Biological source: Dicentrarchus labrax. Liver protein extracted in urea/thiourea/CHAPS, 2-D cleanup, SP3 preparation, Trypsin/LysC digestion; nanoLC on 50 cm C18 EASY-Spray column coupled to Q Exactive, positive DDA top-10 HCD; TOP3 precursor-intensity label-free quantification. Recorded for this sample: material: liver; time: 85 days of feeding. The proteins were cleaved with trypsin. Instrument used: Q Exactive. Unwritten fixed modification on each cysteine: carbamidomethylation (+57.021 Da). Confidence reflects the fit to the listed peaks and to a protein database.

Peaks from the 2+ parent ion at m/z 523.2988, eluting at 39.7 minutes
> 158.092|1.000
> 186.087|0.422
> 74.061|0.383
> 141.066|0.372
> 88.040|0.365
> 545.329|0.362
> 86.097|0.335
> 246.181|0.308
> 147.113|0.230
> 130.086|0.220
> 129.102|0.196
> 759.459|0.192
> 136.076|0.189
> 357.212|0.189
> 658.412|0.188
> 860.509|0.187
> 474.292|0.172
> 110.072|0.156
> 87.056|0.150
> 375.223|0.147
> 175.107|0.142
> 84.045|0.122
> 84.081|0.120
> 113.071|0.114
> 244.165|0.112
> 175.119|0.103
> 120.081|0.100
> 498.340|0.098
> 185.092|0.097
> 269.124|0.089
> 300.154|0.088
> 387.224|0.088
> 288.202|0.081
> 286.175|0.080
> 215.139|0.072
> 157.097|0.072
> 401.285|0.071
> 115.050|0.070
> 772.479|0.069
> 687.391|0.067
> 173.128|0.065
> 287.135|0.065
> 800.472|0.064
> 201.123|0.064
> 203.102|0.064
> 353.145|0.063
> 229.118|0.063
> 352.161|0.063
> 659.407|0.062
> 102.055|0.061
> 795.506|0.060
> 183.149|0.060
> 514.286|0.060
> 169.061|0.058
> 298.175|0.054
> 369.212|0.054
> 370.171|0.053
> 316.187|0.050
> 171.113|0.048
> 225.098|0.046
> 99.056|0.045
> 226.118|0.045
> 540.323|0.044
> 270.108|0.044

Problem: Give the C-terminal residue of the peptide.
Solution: Lysine, K.

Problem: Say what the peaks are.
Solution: 74.061 Imm-T, 84.045 Imm-E-H2O, 84.081 Imm-K-NH3, 86.097 Imm-L/I, 87.056 a1, 102.055 Imm-E, 129.102 y1-H2O, 130.086 y1-NH3, 147.113 y1, 158.092 a2, 169.061 b2-NH3, 171.113 internal-AV, 175.107 internal-TT-CO, 185.092 internal-TT-H2O, 186.087 b2, 201.123 internal-VE-CO, 203.102 internal-TT, 215.139 internal-TI, 229.118 internal-VE, 246.181 y2, 269.124 b3-H2O, 270.108 b3-NH3, 286.175 internal-TIA, 287.135 b3, 298.175 internal-TTI-H2O, 300.154 internal-AVE, 316.187 internal-TTI, 357.212 y3-H2O, 370.171 b4-H2O, 375.223 y3, 387.224 internal-ATTI, 474.292 y4, 545.329 y5, 658.412 y6, 759.459 y7, 860.509 y8

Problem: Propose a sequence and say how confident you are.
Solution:
* NATTIAVEVK: 99%

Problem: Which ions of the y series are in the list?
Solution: y1, y2, y3, y4, y5, y6, y7 and y8.